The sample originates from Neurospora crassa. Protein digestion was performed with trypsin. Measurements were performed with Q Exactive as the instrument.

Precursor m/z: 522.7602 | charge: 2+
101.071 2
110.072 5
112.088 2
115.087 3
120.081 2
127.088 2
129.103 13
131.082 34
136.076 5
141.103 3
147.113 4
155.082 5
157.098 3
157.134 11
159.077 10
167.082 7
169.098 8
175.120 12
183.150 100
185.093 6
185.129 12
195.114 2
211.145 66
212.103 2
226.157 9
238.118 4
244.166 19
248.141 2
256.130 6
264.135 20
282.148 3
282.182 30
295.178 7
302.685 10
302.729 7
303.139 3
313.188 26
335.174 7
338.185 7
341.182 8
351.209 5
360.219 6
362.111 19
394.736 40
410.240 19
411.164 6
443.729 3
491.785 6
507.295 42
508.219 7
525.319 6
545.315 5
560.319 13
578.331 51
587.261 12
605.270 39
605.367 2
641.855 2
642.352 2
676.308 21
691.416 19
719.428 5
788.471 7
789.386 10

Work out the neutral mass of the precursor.
1043.506 Da, i.e. (m/z − 1.00728) × 2.

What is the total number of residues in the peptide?
Its length is 10 residues.

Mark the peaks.
| m/z | ion |
|---|---|
| 147.113 | y1 |
| 244.166 | y2 |
| 411.164 | y3 |
| 508.219 | y4 |
| 605.270 | y5 |
| 303.139 | y5^2 |
| 676.308 | y6 |
| 789.386 | y7 |
| 443.729 | y8^2 |
| 159.077 | b2 |
| 256.130 | b3 |
| 129.103 | y1-H2O |
| 226.157 | y2-H2O |
| 313.188 | y3-H3PO4 |
| 410.240 | y4-H3PO4 |
| 507.295 | y5-H3PO4 |
| 587.261 | y5-H2O |
| 578.331 | y6-H3PO4 |
| 691.416 | y7-H3PO4 |
| 788.471 | y8-H3PO4 |
| 394.736 | y8-H3PO4^2 |
| 238.118 | b3-H2O |
| 131.082 | a2 |
| 141.103 | int(AP-CO) |
| 157.134 | int(LA-CO) |
| 169.098 | int(AP) |
| 183.150 | int(PL-CO) |
| 185.129 | int(LA) |
| 195.114 | int(PP) |
| 211.145 | int(PL) |
| 282.182 | int(APL) |
| 362.111 | int(PPS(ph)) |

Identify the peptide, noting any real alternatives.
SAPLAPPS(ph)PK
P(correct): 0.99
Next best: none

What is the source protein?
CUE domain-containing protein (NCU06893, Q7S3G0), residues 395 to 404.

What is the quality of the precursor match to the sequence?
The theoretical value, m/z 522.7599, yields a relative error of +0.6 ppm.